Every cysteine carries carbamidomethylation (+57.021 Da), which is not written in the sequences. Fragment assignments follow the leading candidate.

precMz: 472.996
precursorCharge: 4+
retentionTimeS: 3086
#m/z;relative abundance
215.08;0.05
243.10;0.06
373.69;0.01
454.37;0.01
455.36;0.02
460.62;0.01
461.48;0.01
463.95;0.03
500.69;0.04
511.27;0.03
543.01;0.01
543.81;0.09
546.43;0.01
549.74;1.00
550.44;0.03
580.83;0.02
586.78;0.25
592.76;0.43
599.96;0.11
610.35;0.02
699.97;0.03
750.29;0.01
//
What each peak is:
- y13³⁺, 549.74
- y14³⁺, 592.76
- y14-H2O³⁺, 586.78
- y13-H2O³⁺, 543.81
- b2, 243.10
- a2, 215.08
- y12³⁺, 500.69
- y3, 511.27
- y11²⁺, 699.97
Match: IEFTGNK(+8.01)ETDK(+8.01)VYYR(+10.01)
P(correct): 0.99
Matched intensity: 86%
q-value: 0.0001
Source protein: Large ribosomal subunit protein uL13 (rplM, A6QJ60)
Residues: 63-77
Species: Staphylococcus aureus
Observed mass: 1887.955 Da

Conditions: The sample comes from Staphylococcus aureus subsp. aureus str. Newman. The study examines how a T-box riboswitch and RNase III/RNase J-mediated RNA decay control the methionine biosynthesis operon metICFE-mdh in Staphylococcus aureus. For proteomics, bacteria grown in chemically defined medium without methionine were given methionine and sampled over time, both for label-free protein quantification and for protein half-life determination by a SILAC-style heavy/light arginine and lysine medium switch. Protein cleavage by trypsin. Fragmentation type: CID. Low-resolution MS/MS; allow 0.5 m/z on fragment masses.